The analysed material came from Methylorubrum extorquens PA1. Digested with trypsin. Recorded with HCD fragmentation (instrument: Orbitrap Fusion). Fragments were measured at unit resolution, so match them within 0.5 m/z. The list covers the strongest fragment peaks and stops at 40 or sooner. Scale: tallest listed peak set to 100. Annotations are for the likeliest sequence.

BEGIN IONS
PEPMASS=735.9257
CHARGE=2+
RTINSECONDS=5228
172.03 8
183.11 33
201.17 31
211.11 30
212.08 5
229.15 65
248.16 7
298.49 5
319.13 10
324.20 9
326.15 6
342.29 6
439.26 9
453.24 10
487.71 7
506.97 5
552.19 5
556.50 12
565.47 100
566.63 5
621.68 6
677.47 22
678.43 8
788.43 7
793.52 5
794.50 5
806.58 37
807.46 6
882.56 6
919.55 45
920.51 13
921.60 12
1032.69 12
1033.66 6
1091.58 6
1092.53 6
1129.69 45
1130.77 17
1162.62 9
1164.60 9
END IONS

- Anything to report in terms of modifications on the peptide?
  No, none.

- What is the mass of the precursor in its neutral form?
  1469.837 Da, obtained as 2 × (m/z − 1.00728).

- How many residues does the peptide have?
  14 residues.

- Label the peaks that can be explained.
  {"y2 +TK": 248.16, "y3 +A": 319.13, "y7": 677.47, "y8 +E": 806.58, "y9 +I": 919.55, "y10 +L": 1032.69, "y11 +P": 1129.69, "y11++": 565.47, "b2 +DL": 229.15, "b3 +L": 342.29, "b4 +P": 439.26, "b7 +LIE": 794.50, "y8-H2O": 788.43, "y11-H2O++": 556.50, "b2-H2O": 211.11, "b3-H2O": 324.20, "a2": 201.17, "y7 M+1": 678.43, "y8 M+1": 807.46, "y9 M+1": 920.51, "y10 M+1": 1033.66, "y11 M+1": 1130.77}

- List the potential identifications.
  DLLPLIEGTTVATK
Confidence: 99%

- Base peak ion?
  You are looking at y11++ at m/z 565.47, which corresponds to the last 11 residues (PLIEGTTVATK), charge 2+.

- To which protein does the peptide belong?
  ATP-dependent protease ATPase subunit HslU (hslU, A9W0F3), residues 274 to 287.